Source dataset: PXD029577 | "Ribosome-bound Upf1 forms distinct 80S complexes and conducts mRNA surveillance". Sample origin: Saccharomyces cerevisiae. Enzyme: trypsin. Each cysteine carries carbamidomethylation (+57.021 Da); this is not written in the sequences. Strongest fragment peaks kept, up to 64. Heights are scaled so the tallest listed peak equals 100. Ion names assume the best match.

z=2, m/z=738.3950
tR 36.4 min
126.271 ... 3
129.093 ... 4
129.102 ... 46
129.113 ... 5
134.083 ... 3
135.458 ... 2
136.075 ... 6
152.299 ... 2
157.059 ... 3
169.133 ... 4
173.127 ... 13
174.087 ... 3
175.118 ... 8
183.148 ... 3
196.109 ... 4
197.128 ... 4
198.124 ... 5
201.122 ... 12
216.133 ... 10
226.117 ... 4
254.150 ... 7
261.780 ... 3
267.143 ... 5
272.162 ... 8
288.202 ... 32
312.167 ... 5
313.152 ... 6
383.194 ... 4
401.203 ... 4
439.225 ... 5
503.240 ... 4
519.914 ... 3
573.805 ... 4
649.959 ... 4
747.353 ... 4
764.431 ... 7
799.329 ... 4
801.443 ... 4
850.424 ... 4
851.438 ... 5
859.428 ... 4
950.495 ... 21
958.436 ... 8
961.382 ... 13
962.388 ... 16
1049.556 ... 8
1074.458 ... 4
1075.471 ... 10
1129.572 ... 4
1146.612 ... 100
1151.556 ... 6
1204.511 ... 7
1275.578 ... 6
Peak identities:
y1	175.118
y2	288.202
y6	764.431
y8	950.495
y9	1049.556
y10	1146.612
y10++	573.805
y10-NH3	1129.572
b3-H2O	312.167
b3-NH3	313.152
a2	174.087
internal PV-CO	169.133
internal PV	197.128
internal SK-H2O	198.124
internal SK	216.133
internal PVG	254.150
internal PVGE	383.194
internal GELT	401.203
Imm-R	129.113
Best hit: NSKPVGELTFDLR
Certainty: 99%
Other contenders: none found
Formula: C65H106N18O21
Monoisotopic mass: 1474.7780 Da
Precursor error: -1.7 ppm
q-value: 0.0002
Observed mass: 1474.775 Da
Order not shown by the fragments: N1-K3, G6-E7, L8-D11